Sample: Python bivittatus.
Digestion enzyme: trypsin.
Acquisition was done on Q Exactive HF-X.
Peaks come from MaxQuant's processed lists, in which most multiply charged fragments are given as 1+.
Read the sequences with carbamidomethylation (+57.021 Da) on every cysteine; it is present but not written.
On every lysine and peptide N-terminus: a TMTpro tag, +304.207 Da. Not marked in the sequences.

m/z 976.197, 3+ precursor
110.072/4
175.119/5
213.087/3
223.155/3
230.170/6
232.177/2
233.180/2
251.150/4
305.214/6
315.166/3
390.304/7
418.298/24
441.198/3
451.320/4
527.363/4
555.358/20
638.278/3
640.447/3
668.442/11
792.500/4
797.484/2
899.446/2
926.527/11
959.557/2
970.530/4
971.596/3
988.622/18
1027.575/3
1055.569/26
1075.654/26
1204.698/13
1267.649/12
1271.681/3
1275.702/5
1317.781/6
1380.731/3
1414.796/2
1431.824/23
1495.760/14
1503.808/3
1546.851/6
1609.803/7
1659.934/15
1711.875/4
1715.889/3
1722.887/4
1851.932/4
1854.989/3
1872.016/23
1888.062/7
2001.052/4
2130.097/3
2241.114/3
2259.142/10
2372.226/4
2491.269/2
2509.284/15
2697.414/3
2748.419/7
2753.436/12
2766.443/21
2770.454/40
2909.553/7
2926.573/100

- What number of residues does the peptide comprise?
  Peptide length = 20 residues.

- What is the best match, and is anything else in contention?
  LHIEEEPDLDNLESPVANKR (0.99)

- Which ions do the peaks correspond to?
  H immonium 110.072; y1 175.119; int PD 213.087; int HI-CO 223.155; int HI 251.150; cleaved tag 305.214; a1 390.304; b1 418.298; int PDLD 441.198; a2 527.363; b2 555.358; a3 640.447; b3 668.442; y4 792.500; b4 797.484; b5 926.527; p-NH3+++ 970.530; y6-NH3 971.596; y6 988.622; a6 1027.575; b6 1055.569; y7 1075.654; y8 1204.698; b8 1267.649; y9 1317.781; b9 1380.731; y10-NH3 1414.796; y10 1431.824; b10 1495.760; y11 1546.851; b11 1609.803; y12 1659.934; b12 1722.887; b13 1851.932; y14-NH3 1854.989; y14 1872.016; y15 2001.052; y16 2130.097; y17-H2O 2241.114; y17 2259.142; y18 2372.226; y19-H2O 2491.269; y19 2509.284; p 2926.573

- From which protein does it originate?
  Sorbin and SH3 domain-containing protein 2 isoform X1 (SORBS2, A0A9F5MUI1), residues 1088 to 1107.